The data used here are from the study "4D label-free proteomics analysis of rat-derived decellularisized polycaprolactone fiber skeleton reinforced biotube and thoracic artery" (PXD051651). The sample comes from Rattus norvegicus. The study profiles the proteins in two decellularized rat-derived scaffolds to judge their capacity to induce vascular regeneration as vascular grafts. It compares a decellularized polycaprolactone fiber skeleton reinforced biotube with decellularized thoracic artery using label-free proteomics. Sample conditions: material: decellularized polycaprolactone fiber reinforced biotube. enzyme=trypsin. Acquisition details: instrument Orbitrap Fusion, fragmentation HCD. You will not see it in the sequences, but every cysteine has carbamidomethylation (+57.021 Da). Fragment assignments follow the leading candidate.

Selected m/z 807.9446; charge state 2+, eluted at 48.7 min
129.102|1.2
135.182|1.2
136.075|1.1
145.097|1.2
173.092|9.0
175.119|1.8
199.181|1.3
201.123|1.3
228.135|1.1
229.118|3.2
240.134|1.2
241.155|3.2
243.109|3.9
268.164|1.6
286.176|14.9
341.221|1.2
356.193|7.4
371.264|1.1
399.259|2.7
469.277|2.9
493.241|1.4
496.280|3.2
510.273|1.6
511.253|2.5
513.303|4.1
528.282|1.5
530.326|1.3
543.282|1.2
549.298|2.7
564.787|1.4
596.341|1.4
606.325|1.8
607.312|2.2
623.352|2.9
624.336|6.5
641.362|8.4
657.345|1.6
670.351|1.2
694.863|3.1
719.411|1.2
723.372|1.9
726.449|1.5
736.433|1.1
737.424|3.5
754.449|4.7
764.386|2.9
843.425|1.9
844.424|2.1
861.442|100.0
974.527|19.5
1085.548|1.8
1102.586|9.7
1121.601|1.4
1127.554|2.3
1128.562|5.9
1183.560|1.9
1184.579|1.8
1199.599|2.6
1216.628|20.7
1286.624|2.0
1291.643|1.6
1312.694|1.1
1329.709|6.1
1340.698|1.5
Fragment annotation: y1 (175.119), y5 (549.298), y7 (764.386), y8 (861.442), y9 (974.527), y10 (1102.586), y11 (1216.628), y12 (1329.709), b2 (173.092), b3 (286.176), b4 (399.259), b5 (513.303), b6 (641.362), b7 (754.449), y8-H2O (843.425), y10-NH3 (1085.548), y10-NH3^2+ (543.282), y11-NH3 (1199.599), y12-NH3 (1312.694), b3-H2O (268.164), b5-NH3 (496.280), b6-H2O (623.352), b6-NH3 (624.336), b7-H2O (736.433), b7-NH3 (737.424), a2 (145.097), a4 (371.264), a7 (726.449), int SI (201.123), int LN (228.135), int NQ (243.109), int LNQ (356.193), int ILNQ (469.277)
Top candidate: TAILNQIPSQSSSIR (99%)
Modified residues: none
Molecular formula: C68H119N21O24
Share of listed intensity explained: 81%
Bonds covered: 9 of 14
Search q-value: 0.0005
Precursor neutral mass: 1613.875 Da
Cleavage: one end was not made by the enzyme